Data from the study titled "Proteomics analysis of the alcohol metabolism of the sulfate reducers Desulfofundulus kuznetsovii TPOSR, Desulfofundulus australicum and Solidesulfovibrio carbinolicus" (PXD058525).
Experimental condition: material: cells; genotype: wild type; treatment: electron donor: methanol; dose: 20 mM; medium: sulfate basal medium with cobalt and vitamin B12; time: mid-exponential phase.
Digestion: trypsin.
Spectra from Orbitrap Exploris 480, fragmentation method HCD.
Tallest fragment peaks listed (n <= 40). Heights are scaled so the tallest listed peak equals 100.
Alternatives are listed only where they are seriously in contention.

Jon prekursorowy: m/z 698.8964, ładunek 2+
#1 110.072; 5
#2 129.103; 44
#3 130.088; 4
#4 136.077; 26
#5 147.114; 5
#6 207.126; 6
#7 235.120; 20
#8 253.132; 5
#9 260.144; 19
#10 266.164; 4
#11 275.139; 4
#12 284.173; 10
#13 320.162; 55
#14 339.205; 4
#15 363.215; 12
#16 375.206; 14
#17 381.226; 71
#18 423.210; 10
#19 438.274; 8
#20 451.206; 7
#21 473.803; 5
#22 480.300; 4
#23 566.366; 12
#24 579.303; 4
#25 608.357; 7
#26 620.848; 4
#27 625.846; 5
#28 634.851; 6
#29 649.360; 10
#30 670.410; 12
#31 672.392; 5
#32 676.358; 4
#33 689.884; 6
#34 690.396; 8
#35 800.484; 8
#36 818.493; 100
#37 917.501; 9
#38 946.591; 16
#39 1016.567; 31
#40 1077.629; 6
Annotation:
- 110.072: immonium H
- 129.103: a2
- 130.088: y1-NH3
- 136.077: immonium Y
- 147.114: y1
- 207.126: internal-PH-CO
- 235.120: internal-PH
- 260.144: internal-MK
- 266.164: y2-H2O
- 284.173: y2
- 320.162: b3
- 339.205: internal-PIGA
- 363.215: y3-H2O
- 381.226: y3
- 423.210: a4
- 438.274: internal-PIGAV
- 451.206: b4
- 473.803: y9(2+)
- 480.300: y4
- 579.303: b5
- 608.357: y6
- 620.848: y11(2+)
- 625.846: b12(2+)
- 649.360: y12(2+)
- 676.358: b6
- 689.884: precursor-H2O(2+)
- 690.396: precursor-NH3(2+)
- 818.493: y8
- 917.501: b9
- 946.591: y9
- 1016.567: b10
- 1077.629: y10
Shortlist:
  VGYMKPIGAVPHK: 99%
Calculated mass: 1395.7697 Da | Precursor mass error: +6.1 ppm | Explained intensity: 89% | Cleavages seen: 11 of 12 | Protein: AAA domain-containing protein (C3Y92_09495, A0A4P6HJQ3) | Residues: 33-45 | Neutral mass: 1395.778 Da